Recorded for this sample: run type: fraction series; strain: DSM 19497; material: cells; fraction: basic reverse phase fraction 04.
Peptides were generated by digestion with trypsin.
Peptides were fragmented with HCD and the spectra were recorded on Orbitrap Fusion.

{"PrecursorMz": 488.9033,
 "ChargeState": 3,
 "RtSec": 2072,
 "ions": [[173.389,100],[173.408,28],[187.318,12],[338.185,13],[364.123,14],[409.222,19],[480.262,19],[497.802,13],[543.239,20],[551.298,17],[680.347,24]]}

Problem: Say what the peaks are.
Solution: 338.185 is y2 | 409.222 is y3 | 480.262 is y4 | 551.298 is y5 | 680.347 is y6 | 543.239 is b5

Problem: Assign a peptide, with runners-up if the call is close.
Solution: EDLNALEEAAAYR (prob. 0.99)

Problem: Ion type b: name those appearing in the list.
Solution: b5.

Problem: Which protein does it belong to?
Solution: Chromosome-partitioning protein Spo0J (spo0C, A0A0D8FU15), residues 119 to 131.

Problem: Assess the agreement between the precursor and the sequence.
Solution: The m/z should be 488.9037 in theory, so the error is -0.8 ppm.